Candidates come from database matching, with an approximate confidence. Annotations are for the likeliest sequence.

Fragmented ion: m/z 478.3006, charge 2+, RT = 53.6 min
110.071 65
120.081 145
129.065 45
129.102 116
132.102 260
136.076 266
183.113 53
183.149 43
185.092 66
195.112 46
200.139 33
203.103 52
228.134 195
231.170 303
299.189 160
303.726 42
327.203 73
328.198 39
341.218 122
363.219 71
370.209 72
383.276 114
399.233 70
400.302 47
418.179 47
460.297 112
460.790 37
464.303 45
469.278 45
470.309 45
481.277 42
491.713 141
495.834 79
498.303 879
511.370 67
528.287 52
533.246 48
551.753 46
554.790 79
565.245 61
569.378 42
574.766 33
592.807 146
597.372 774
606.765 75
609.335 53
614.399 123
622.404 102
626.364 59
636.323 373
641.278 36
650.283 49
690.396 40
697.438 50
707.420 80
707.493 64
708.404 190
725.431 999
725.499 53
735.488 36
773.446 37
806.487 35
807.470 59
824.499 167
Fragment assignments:
132.102 y1
200.139 internal-VQ-CO
228.134 internal-VQ
231.170 y2
299.189 b6++
327.203 internal-VVQ
328.198 b3
341.218 y3-H2O
363.219 b7++
370.209 internal-QAAV
399.233 b4
470.309 a5
481.277 b5-NH3
498.303 b5
569.378 a6
597.372 b6
697.438 a7
707.420 b7-H2O
708.404 b7-NH3
725.431 b7
806.487 b8-H2O
807.470 b8-NH3
824.499 b8
Suggested sequence: KQAAVVQVL - 98%
Monoisotopic mass: 954.5862 Da; Share of listed intensity explained: 60%; Bonds covered: 6 of 8; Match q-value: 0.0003; From protein: Protein NLRC5 (NLRC5, Q86WI3); Protein's organism: Homo sapiens

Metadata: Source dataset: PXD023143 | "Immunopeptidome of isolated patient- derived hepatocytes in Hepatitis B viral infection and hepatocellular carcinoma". The analysed material came from Homo sapiens. HLA-I immunoprecipitation from isolated hepatocytes; peptides eluted with 0.15% TFA, 10 kDa filtered, C18/HLB desalted; nanoLC (50 cm C18, 2 h gradient) on Orbitrap Fusion Lumos, positive mode, DDA with HCD fragmentation. Recorded for this sample: extract: HLA-I bound peptides (immunoprecipitation). Undigested sample; no protease applied. Mass spectrometer: Orbitrap Fusion Lumos. Fragmentation method: HCD.